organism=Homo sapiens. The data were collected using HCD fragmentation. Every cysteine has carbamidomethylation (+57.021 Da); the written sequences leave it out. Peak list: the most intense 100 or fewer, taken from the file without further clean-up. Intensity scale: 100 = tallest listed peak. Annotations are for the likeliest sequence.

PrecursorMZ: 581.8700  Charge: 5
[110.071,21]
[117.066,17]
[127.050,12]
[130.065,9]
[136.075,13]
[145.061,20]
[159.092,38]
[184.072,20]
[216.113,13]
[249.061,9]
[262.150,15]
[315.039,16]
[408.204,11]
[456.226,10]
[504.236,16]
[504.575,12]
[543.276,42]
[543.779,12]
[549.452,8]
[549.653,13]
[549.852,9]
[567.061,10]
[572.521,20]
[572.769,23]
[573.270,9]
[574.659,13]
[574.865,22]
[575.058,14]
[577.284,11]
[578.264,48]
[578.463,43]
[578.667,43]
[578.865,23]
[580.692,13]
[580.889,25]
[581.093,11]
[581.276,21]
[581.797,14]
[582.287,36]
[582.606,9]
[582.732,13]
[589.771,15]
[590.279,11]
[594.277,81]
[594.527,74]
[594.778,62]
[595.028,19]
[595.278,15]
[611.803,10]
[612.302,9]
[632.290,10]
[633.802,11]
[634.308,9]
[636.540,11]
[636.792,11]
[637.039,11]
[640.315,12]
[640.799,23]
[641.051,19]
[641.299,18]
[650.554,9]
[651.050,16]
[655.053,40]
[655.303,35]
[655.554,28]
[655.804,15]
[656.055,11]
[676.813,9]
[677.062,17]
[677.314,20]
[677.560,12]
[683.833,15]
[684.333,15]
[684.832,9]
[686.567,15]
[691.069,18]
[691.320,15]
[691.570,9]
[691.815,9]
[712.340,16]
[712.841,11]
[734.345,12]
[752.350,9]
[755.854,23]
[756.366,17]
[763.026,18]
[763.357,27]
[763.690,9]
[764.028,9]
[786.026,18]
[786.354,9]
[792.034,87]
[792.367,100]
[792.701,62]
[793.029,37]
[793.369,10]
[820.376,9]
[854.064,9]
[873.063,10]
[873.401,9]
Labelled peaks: 262.150 = y2 +SR, 543.276 = y10²⁺, 611.803 = y11²⁺ +H, 408.204 = y11³⁺, 640.315 = y12²⁺ +G, 683.833 = y13²⁺ +S, 456.226 = y13³⁺, 712.340 = y14²⁺ +G, 755.854 = y15²⁺ +S, 504.236 = y15³⁺, 820.376 = y16²⁺ +E, 763.026 = y22³⁺, 792.034 = y23³⁺ +S, 854.064 = y24³⁺ +W, 873.063 = y25³⁺ +G, 145.061 = b2 +GS, 127.050 = b2-H2O, 184.072 = b3-H2O, 117.066 = a2, 578.264 = precursor-H2O⁵⁺, 578.463 = precursor-NH3⁵⁺, 110.071 = immonium H, 136.075 = immonium Y, 159.092 = immonium W, 504.575 = y15³⁺ isotope, 543.779 = y10²⁺ isotope, 578.667 = precursor-NH3⁵⁺ isotope, 578.865 = precursor-NH3⁵⁺ 2nd isotope, 612.302 = y11²⁺ isotope, 684.333 = y13²⁺ isotope, 684.832 = y13²⁺ 2nd isotope, 712.841 = y14²⁺ isotope, 763.357 = y22³⁺ isotope, 763.690 = y22³⁺ 2nd isotope, 764.028 = y22³⁺ 3rd isotope, 792.367 = y23³⁺ isotope, 792.701 = y23³⁺ 2nd isotope, 793.029 = y23³⁺ 3rd isotope, 873.401 = y25³⁺ isotope
Ranked matches:
#1 GSGSGWSSSRGPYESGSGHSSGLGHRESR (90%)
Modifications: none
Chemical formula: C117H177N43O45
Matched intensity: 46%
Protein: Hornerin (HRNR, Q86YZ3)
Protein's organism: Homo sapiens
Neutral mass: 2904.314 Da
Residues whose order the peaks leave open: G1-S2, G3-S4, S8-Y13, S20-E27, S28-R29